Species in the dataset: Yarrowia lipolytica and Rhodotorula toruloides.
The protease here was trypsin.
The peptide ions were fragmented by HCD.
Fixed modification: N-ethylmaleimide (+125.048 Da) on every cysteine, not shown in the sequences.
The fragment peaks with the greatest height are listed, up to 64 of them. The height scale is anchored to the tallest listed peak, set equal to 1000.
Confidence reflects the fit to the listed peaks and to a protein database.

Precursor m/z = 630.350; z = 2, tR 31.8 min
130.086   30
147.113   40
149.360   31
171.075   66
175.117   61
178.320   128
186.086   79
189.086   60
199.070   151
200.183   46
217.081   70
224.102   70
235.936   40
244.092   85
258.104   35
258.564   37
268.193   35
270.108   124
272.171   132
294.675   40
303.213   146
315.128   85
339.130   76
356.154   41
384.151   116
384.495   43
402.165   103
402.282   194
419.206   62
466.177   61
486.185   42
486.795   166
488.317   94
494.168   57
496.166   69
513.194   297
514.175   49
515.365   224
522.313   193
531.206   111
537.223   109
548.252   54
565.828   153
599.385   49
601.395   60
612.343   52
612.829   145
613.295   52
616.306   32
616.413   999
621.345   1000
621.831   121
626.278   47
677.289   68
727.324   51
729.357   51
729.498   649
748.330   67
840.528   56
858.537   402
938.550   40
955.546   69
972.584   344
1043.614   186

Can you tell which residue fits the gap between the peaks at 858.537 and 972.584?
Subtraction gives 114.047, which matches the residue mass of asparagine (N) (114.043).

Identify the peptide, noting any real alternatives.
ESANEITIVRK (99%)

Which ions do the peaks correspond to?
147.113 -> y1, 303.213 -> y2, 402.282 -> y3, 515.365 -> y4, 616.413 -> y5, 729.498 -> y6, 858.537 -> y7, 972.584 -> y8, 486.795 -> y8^2, 1043.614 -> y9, 522.313 -> y9^2, 565.828 -> y10^2, 217.081 -> b2, 402.165 -> b4, 531.206 -> b5, 130.086 -> y1-NH3, 599.385 -> y5-NH3, 840.528 -> y7-H2O, 955.546 -> y8-NH3, 199.070 -> b2-H2O, 270.108 -> b3-H2O, 384.151 -> b4-H2O, 513.194 -> b5-H2O, 514.175 -> b5-NH3, 626.278 -> b6-H2O, 727.324 -> b7-H2O, 189.086 -> a2, 621.345 -> prec-H2O^2, 621.831 -> prec-NH3^2, 186.086 -> internal AN, 244.092 -> internal NE, 315.128 -> internal ANE